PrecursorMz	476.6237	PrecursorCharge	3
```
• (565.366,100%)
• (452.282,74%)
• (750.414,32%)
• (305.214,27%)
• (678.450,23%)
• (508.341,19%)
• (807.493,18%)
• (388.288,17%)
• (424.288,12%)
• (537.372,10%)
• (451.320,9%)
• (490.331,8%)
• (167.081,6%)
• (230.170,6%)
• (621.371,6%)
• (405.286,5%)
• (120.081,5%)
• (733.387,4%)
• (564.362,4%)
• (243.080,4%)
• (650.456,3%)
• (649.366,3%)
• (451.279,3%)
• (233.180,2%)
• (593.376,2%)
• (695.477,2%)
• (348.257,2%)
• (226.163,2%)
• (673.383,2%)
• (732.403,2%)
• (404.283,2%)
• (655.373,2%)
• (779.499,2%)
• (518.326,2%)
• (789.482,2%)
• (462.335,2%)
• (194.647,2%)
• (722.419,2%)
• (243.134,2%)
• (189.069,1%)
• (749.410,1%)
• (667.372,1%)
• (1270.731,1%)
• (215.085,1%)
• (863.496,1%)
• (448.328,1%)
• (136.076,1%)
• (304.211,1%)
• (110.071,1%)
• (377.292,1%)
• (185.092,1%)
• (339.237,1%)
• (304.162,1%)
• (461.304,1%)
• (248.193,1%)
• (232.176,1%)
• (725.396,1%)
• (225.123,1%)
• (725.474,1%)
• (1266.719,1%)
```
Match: no reliable match
Measured neutral mass: 1426.849 Da

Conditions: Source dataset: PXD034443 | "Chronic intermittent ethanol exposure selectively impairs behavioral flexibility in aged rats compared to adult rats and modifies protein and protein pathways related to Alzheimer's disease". Source species: Rattus norvegicus. Sample details: material: hippocampus; time: young adult (8 weeks old at start); tmt mix: ethanol gavage and water gavage rats; fraction: 19. The protease used was trypsin. The data come from Q Exactive HF.